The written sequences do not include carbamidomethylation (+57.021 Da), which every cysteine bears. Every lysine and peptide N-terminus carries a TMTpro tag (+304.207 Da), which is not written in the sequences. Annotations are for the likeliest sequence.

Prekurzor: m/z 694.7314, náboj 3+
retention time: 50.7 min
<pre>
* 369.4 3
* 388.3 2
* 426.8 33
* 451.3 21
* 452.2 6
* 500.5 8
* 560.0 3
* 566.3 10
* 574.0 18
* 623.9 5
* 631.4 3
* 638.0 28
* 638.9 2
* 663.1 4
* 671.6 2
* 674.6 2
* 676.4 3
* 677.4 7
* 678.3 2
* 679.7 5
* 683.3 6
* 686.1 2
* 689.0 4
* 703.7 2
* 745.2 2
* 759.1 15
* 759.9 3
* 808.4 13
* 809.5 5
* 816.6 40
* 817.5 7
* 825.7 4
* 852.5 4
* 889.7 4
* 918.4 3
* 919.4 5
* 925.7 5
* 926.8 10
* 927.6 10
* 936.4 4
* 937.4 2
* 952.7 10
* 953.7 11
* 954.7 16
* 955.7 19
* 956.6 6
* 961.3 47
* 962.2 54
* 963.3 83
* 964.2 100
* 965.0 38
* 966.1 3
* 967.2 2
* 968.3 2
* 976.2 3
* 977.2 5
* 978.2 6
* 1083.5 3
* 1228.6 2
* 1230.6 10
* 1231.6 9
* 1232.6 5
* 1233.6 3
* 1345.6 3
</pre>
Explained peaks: [(451.3, "y1 +K"), (566.3, "y2 +D"), (808.4, "y4 +NQ"), (936.4, "y5 +Q"), (1083.5, "y6 +F"), (1230.6, "y7 +F"), (1345.6, "y8 +D"), (852.5, "b2 +KD"), (426.8, "b2²⁺"), (574.0, "b4²⁺ +FF"), (638.0, "b5²⁺ +Q"), (759.1, "b7²⁺ +NQ"), (816.6, "b8²⁺ +D"), (676.4, "y3-H2O"), (677.4, "y3-NH3"), (452.2, "y1 M+1"), (678.3, "y3-NH3 M+1"), (809.5, "y4 M+1"), (937.4, "y5 M+1"), (1231.6, "y7 M+1")]
Best hit: KDFFQNQDK - very high
Modifications: only the fixed ones
Elemental formula: C76[13C]21H151N17[15N]6O26
Share of listed intensity explained: 31%
Bond coverage: 7 of 8
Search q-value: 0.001
Source protein: Cytosolic endo-beta-N-acetylglucosaminidase (ENGASE, Q8NFI3)
Protein's organism: Homo sapiens
Observed mass: 2081.172 Da
Order not fixed by the main ion series: N6-Q7

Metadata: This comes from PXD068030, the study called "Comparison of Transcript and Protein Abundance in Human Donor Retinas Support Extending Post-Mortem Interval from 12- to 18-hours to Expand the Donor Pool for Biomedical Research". Sample source (organism): Homo sapiens. Conditions of this sample: material: retina (macular punch inferior to fovea); mixed in multiplex: post-mortem interval 12 h and 18 h, 7 donors; fraction: high pH fraction 33% acetonitrile. The digesting enzyme was trypsin. Spectra were acquired by CID fragmentation; the instrument was Orbitrap Eclipse. Fragment m/z values are accurate only to about 0.5.